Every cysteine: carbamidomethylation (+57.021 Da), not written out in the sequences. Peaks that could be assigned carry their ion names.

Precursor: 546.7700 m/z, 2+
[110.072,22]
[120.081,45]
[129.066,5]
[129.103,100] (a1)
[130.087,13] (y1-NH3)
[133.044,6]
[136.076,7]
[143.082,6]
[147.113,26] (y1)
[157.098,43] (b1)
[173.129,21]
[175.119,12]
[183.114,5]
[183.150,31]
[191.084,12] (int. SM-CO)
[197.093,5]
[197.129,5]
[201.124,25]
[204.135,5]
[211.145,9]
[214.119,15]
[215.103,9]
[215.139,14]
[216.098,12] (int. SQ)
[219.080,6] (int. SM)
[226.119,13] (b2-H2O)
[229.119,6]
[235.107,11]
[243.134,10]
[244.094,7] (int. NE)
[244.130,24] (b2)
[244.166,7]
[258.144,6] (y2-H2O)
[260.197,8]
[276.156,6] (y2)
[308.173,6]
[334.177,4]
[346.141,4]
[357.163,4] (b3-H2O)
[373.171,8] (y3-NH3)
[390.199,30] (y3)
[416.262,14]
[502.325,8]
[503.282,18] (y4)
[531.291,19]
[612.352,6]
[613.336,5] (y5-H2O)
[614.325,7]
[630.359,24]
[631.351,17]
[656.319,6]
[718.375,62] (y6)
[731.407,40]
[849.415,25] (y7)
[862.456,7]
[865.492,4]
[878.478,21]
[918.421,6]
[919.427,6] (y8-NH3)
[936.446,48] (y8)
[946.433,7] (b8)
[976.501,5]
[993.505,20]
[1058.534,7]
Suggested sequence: [Carbamyl]-LSMSQLNEK
Confidence in the match: fairly confident
Monoisotopic mass: 1091.5281 Da | Precursor mass error: -2.4 ppm | Cleavages seen: 7 of 8 | From protein: ATP-dependent RNA helicase A (DHX9, Q08211) | Location: 622-630 | Species: Homo sapiens | Residues whose order the peaks leave open: S4-Q5

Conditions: Organism: Homo sapiens. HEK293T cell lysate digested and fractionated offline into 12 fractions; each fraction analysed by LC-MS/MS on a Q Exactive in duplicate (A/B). The peptides result from digestion with trypsin. Precursors were fragmented using HCD.